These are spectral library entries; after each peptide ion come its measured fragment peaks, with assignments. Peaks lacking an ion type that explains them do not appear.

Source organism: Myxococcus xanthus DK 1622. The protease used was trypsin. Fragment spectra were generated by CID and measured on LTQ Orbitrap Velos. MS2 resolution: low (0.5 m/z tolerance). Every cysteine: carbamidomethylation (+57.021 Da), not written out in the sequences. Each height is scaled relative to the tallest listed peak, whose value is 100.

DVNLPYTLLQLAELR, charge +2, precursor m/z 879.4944
• 288.32: 14 y2
• 329.21: 21 b3
• 414.39: 8 a4
• 417.40: 21 y3
• 442.37: 33 b4
• 488.47: 22 y4
• 539.46: 5 b5
• 601.52: 9 y5
• 659.07: 9 y11^2+
• 702.45: 5 b6
• 729.66: 17 y6
• 730.58: 6 y6 M+1
• 842.75: 22 y7
• 843.92: 6 y7 M+1
• 870.60: 5 prec-H2O^2+
• 916.74: 9 b8
• 955.80: 12 y8
• 1029.93: 9 b9
• 1056.83: 7 y9
• 1157.92: 8 b10
• 1158.83: 5 b10 M+1
• 1270.81: 15 b11
• 1298.89: 6 y11-H2O
• 1300.00: 7 y11-NH3
• 1316.84: 100 y11
• 1317.88: 81 y11 M+1
• 1341.96: 25 b12
• 1343.00: 26 b12 M+1
• 1470.82: 16 b13
Match confidence: 99%

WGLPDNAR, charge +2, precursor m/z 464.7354
• 244.06: 30 b2
• 357.20: 36 b3
• 358.13: 8 b3 M+1
• 360.28: 4 y3
• 436.21: 5 b4-H2O
• 569.38: 3 b5
• 572.31: 100 y5
• 573.48: 19 y5 M+1
• 666.27: 4 b6-NH3
• 685.34: 10 y6
• 742.42: 9 y7
Match confidence: 99%